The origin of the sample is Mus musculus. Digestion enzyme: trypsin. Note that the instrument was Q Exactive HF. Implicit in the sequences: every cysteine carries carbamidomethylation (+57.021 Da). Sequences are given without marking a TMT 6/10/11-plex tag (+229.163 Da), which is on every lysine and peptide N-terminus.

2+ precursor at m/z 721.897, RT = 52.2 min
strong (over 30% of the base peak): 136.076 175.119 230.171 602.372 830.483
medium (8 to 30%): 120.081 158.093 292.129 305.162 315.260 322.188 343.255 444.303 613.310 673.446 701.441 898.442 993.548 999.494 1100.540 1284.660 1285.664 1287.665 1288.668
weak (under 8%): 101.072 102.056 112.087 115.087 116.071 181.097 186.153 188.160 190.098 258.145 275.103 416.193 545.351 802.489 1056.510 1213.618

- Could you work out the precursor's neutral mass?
  1441.779 Da. Working: subtract the proton mass 1.00728 from the m/z, then multiply by 2.

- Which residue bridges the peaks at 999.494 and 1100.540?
  Gap 101.046: threonine (T), residue mass 101.048.

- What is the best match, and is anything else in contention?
  LTTGVEYQFR
ID confidence: near certain, 99%
Close rivals: none found

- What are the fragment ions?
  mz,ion
230.171,whole tag
830.483,b6
136.076,Y immonium
602.372,b4
175.119,y1
613.310,y4
701.441,b5
343.255,b1
315.260,a1
158.093,y1-NH3
1100.540,y9
444.303,b2
305.162,y2-NH3
120.081,F immonium
673.446,a5
999.494,y8
898.442,y7
292.129,internal YQ
322.188,y2
993.548,b7
545.351,b3
802.489,a6
102.056,E immonium
101.072,Q immonium
112.087,R-NH3 immonium
258.145,internal TGV

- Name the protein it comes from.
  Titin (Ttn, A2ASS6), residues 23012 to 23021.

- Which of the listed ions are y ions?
  y1, y2, y4, y7, y8 and y9.